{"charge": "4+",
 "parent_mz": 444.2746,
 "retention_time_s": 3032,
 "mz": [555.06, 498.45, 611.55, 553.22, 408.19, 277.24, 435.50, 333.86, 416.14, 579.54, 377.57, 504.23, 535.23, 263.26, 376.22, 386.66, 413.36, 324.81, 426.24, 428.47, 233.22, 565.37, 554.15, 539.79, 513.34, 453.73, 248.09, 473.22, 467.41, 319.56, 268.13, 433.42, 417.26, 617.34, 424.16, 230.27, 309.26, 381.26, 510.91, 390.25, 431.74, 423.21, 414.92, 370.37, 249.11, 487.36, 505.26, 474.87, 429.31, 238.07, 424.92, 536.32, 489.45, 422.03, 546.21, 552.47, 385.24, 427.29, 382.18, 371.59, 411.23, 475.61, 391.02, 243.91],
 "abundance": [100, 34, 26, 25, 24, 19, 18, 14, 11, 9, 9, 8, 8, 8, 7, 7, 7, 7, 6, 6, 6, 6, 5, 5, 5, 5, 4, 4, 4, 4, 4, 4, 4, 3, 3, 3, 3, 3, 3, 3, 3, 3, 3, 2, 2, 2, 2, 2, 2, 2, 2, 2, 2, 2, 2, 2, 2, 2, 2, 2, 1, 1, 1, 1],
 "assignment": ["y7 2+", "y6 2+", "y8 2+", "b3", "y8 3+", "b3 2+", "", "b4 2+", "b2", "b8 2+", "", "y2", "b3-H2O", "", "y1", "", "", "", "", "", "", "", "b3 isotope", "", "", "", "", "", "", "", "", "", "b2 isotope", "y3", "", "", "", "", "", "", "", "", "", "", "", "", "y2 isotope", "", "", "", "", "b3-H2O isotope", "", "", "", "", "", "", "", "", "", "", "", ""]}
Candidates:
  [TMT6plex]-ADHLLK[Acetyl]AHLQK[TMT6plex], secure, 99%
Mods: a TMT 6/10/11-plex tag on the N-terminus, acetylation on K6 and a TMT 6/10/11-plex tag on K11
Calculated mass: 1773.0667 Da
Precursor mass error: +1.5 ppm
Intensity explained: 63%
Backbone bonds with an ion: 7 of 10
Neutral mass: 1773.069 Da

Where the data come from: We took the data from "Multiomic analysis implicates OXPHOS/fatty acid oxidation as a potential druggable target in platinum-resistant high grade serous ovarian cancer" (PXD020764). The sample comes from Homo sapiens. Experimental condition: material: cells; health: high grade serous ovarian cancer; extract: acetyl-lysine peptide enrichment (acetylome); multiplexed conditions: cell line pairs (platinum-sensitive and resistant), carboplatin 8 h, 24 h or vehicle, plus bridge channel. Peptides were generated by digestion with trypsin. Acquired on Orbitrap Fusion with CID. Fragment m/z values are accurate only to about 0.5.